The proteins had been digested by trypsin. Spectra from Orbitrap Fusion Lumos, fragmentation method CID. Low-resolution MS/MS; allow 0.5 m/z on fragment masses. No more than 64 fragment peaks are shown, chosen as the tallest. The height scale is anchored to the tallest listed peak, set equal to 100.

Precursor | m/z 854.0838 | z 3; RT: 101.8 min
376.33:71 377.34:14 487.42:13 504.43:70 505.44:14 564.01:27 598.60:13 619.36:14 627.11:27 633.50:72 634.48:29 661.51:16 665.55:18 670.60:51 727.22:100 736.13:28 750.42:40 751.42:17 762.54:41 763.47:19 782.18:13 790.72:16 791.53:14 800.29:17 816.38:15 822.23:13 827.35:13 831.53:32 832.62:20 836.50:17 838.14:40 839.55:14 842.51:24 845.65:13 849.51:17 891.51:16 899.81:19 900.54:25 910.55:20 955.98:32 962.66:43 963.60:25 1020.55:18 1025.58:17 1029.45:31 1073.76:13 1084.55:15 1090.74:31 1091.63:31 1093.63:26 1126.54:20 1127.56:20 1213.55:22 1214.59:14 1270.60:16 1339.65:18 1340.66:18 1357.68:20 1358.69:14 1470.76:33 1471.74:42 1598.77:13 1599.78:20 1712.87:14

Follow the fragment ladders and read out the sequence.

At charge 3+, a precursor m/z of 854.0838 gives a neutral mass of 2559.230 Da.

y ladder, starting at 19.018 for water plus a proton, read from the C-terminus:
y1 376.33: +357.31 = K(+229.16)
y2 504.43: +128.10 = Q
y3 633.50: +129.07 = E
y4 762.54: +129.04 = E
y5 849.51: +86.97 = S
y6 962.66: +113.15 = L/I
y7 1090.74: +128.08 = Q
Gap from the last y ion to MH+: 1469.50 = a gap, left open

In the b series, reading runs from the N-terminus and begins at a proton (1.007):
b ion 619.36: +618.35 = a gap, left open
b ion 750.42: +131.06 = M
b ion 910.55: +160.13 = C(+57.02)
b ion 1025.58: +115.03 = D
b ion 1126.54: +100.96 = T
b ion 1213.55: +87.01 = S
b ion 1270.60: +57.05 = G
b ion 1357.68: +87.08 = S
b ion 1470.76: +113.08 = L/I
b ion 1598.77: +128.01 = Q

The steps fix [gap 618.35]MC(cam)DTSGSLQLSEEQK(tmt), where a mass stands for residues that they leave open. Read L as L or I.

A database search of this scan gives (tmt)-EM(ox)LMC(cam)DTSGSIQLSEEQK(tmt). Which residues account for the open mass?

618.35 Da is (tmt)-EM(ox)L, whose residues add up to 618.325.
The peptide's calculated mass is 2559.227 Da.

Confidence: fairly confident
Close rivals: (tmt)-EMLM(ox)C(cam)DTSGSIQLSEEQK(tmt) - doubtful
Annotation for the leading candidate: 727.22 = b11-H2O++, 633.50 = y3, 376.33 = y1, 504.43 = y2, 670.60 = b10-H2O++, 962.66 = y6, 762.54 = y4, 750.42 = b4, 1470.76 = b11, 831.53 = y5-H2O, 1090.74 = y7, 1029.45 = b16++, 634.48 = y3 iso1, 736.13 = b11++, 627.11 = b9-H2O++, 564.01 = b7++, 963.60 = y6 iso1, 1213.55 = b8, 1126.54 = b7, 1357.68 = b10, 910.55 = b5, 832.62 = y5-H2O iso1, 763.47 = y4 iso1, 1340.66 = b10-H2O iso1, 1339.65 = b10-H2O, 665.55 = y10-H2O++, 800.29 = b12++, 849.51 = y5, 751.42 = b4 iso1, 1025.58 = b6, 1270.60 = b9, 1358.69 = b10 iso1, 377.34 = y1 iso1, 505.44 = y2 iso1, 619.36 = b3, 1214.59 = b8 iso1, 1073.76 = y7-NH3, 487.42 = y2-NH3, 1598.77 = b12